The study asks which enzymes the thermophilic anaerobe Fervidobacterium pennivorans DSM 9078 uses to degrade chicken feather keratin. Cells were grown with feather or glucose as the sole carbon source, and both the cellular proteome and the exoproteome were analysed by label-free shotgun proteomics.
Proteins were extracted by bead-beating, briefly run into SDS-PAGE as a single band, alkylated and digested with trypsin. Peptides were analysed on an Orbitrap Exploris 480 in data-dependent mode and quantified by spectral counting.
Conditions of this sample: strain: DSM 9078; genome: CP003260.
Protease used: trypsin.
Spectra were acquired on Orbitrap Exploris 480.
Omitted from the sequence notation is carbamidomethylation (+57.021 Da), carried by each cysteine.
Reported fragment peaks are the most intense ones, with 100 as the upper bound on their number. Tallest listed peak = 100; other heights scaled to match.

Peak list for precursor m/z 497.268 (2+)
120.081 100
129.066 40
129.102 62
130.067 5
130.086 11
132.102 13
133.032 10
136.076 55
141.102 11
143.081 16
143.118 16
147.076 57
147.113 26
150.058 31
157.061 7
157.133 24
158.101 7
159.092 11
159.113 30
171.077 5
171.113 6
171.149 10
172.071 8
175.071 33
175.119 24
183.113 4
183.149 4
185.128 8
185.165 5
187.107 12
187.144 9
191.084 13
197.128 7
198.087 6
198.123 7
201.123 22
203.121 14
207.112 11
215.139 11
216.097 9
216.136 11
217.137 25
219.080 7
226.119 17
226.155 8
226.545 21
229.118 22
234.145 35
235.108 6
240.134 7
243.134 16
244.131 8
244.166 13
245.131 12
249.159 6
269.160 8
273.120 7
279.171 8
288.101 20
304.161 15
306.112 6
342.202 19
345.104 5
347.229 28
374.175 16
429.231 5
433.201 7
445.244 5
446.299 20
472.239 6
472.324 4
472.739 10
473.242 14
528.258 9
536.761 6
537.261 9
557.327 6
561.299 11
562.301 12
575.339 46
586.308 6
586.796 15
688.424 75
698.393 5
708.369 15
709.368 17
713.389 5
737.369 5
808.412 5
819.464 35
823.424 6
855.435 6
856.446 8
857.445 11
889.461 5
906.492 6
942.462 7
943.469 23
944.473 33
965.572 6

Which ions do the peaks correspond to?
147.113 = y1 +K; 234.145 = y2 +S; 347.229 = y3 +L; 446.299 = y4 +V; 575.339 = y5 +E; 688.424 = y6 +L; 819.464 = y7 +M; 906.492 = y8 +S; 175.071 = b2 +SS; 306.112 = b3 +M; 129.102 = y1-H2O; 130.086 = y1-NH3; 216.136 = y2-H2O; 215.139 = y4-NH3^2; 557.327 = y5-H2O; 279.171 = y5-H2O^2; 889.461 = y8-NH3; 157.061 = b2-H2O; 288.101 = b3-H2O; 147.076 = a2; 342.202 = internal-LEV; 374.175 = internal-MLE; 429.231 = internal-EVLS; 473.242 = internal-MLEV

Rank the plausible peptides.
SSMLEVLSK, probability 99%